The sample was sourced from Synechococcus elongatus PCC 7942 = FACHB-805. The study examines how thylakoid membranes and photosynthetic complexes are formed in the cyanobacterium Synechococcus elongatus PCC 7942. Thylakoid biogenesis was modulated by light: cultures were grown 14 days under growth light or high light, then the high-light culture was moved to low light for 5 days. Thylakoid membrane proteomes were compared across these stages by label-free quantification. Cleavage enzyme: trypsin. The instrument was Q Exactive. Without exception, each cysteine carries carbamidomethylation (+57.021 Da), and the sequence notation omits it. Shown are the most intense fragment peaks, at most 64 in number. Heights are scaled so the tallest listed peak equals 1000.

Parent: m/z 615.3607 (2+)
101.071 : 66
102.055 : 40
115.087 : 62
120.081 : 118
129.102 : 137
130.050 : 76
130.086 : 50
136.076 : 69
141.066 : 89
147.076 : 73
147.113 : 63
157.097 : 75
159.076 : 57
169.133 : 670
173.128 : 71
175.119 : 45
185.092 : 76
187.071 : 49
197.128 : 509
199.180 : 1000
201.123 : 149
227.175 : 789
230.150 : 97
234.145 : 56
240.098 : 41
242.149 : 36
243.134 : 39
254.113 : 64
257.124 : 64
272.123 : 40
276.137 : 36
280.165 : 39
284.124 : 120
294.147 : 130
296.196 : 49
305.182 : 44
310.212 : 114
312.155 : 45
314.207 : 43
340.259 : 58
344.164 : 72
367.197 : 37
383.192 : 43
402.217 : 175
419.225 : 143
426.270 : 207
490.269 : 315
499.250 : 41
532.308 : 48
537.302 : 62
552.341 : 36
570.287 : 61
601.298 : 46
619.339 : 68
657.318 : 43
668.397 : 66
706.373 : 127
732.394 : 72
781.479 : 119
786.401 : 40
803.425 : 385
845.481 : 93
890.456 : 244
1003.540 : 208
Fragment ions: y1-18 at 129.102, y1-17 at 130.086, internal AS-18 at 141.066, y1 at 147.113, internal SP-28 at 157.097, internal AS at 159.076, internal LS-28 at 173.128, internal SP at 185.092, a2 at 199.180, internal LS at 201.123, b2 at 227.175, y2 at 234.145, internal SPS-18 at 254.113, internal SPS at 272.123, internal LLS-18 at 296.196, y3 at 305.182, internal LLS at 314.207, b3 at 340.259, y8^2+ at 402.217, y4 at 419.225, internal PSSLN at 499.250, y5 at 532.308, internal PSSLNA at 570.287, y6 at 619.339, y7 at 706.373, y8-17 at 786.401, y8 at 803.425, y9 at 890.456, y10 at 1003.540
Likeliest peptide: ILLSPSSLNASK
Estimated probability: 99%
Modified residues: none | Chemical formula: C54H96N14O18 | Monoisotopic mass: 1228.7027 Da | Backbone bonds with an ion: 10 of 11 | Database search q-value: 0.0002 | From protein: Probable cell division inhibitor MinD (Synpcc7942_0220, Q31RR7) | Residues: 90-101 | Taxon: Synechococcus elongatus